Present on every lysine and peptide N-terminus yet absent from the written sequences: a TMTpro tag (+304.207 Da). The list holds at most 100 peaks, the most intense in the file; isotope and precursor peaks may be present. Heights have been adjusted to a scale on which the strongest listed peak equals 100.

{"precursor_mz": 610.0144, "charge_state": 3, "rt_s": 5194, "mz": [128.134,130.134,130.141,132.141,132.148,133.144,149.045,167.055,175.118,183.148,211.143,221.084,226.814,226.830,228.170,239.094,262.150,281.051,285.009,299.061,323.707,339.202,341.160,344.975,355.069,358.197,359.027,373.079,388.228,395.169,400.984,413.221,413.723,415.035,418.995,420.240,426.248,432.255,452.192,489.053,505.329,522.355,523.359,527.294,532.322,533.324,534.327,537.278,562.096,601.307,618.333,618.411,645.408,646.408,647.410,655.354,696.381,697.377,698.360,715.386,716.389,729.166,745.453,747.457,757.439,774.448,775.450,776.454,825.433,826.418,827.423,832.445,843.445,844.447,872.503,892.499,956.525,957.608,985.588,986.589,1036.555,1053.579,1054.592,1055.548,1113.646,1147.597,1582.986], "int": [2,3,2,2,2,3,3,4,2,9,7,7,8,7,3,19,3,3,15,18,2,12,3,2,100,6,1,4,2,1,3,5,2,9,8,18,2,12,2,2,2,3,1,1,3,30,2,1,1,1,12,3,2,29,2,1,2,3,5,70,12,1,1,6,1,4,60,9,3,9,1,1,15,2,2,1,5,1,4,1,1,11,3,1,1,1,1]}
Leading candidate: DLLEPLQPWGISR
Match confidence: 99%
Monoisotopic mass: 1827.0215 Da | Error: -0.1 ppm | Matched intensity: 62% | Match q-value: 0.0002 | Protein: Heptosyltransferase (Bd2366, Q6MKM2) | Residues: 147-159 | Species: Bdellovibrio bacteriovorus
Assigned peaks:
  128.134 reporter
  130.134 reporter
  130.141 reporter
  132.141 reporter
  132.148 reporter
  133.144 reporter
  175.118 y1
  183.148 internal PL-CO
  211.143 internal PL
  262.150 y2
  339.202 internal PLQ
  341.160 internal PWG
  358.197 y6(2+)
  413.221 y7-H2O(2+)
  413.723 y7-H2O(2+) iso1
  420.240 b1
  432.255 y4
  505.329 a2
  527.294 y9(2+)
  533.324 b2
  534.327 b2 iso1
  601.307 y5-NH3
  618.333 y5
  618.411 a3
  646.408 b3
  647.410 b3 iso1
  696.381 y12-NH3(2+)
  697.377 y6-H2O
  698.360 y6-NH3
  715.386 y6
  716.389 y6 iso1
  747.457 a4
  757.439 b4-H2O
  775.450 b4
  776.454 b4 iso1
  825.433 y7-H2O
  826.418 y7-NH3
  827.423 y7-NH3 iso1
  843.445 y7
  844.447 y7 iso1
  872.503 b5
  956.525 y8
  985.588 b6
  986.589 b6 iso1
  1036.555 y9-NH3
  1053.579 y9
  1113.646 b7

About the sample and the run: organism=Bdellovibrio bacteriovorus HD100. Digestion was done with trypsin. Tandem mass spectra were obtained on Orbitrap Fusion Lumos.